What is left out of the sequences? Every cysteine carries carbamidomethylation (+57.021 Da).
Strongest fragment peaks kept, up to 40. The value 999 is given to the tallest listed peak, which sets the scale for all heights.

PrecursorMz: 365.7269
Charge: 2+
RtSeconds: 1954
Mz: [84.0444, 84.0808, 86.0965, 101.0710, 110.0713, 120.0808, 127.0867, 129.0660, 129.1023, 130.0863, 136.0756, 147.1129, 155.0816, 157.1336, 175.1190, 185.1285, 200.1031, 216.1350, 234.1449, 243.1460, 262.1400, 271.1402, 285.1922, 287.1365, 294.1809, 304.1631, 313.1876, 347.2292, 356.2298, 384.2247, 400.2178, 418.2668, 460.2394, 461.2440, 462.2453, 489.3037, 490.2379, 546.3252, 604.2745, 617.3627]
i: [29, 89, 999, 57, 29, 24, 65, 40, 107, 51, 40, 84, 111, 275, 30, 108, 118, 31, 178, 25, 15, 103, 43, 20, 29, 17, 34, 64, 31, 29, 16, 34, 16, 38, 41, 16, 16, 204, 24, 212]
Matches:
1. LAGAAISK (99%)
Calculated mass: 729.4385 Da | Error: +1.0 ppm | Explained intensity: 83% | Backbone bonds with an ion: 7 of 7 | Protein match: B3/B4 tRNA-binding domain-containing protein (A0A8R1WIQ6) | Protein positions: 20-27 | Protein's organism: Bombyx mori
Interpreted peaks:
147.1129  y1
234.1449  y2
347.2292  y3
418.2668  y4
489.3037  y5
546.3252  y6
617.3627  y7
185.1285  b2
313.1876  b4
384.2247  b5
129.1023  y1-H2O
130.0863  y1-NH3
216.1350  y2-H2O
157.1336  a2
285.1922  a4
356.2298  a5
101.0710  internal AG-CO
129.0660  internal AG
200.1031  internal AGA
271.1402  internal AGAA
84.0808  K-NH3 immonium
86.0965  L/I immonium

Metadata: The analysed material came from Bombyx mori. Conditions of this sample: material: whole animal; time: egg, freshly laid (white); stage: egg. The enzyme used for digestion was trypsin. Instrument: Orbitrap Exploris 480 (fragmentation by HCD).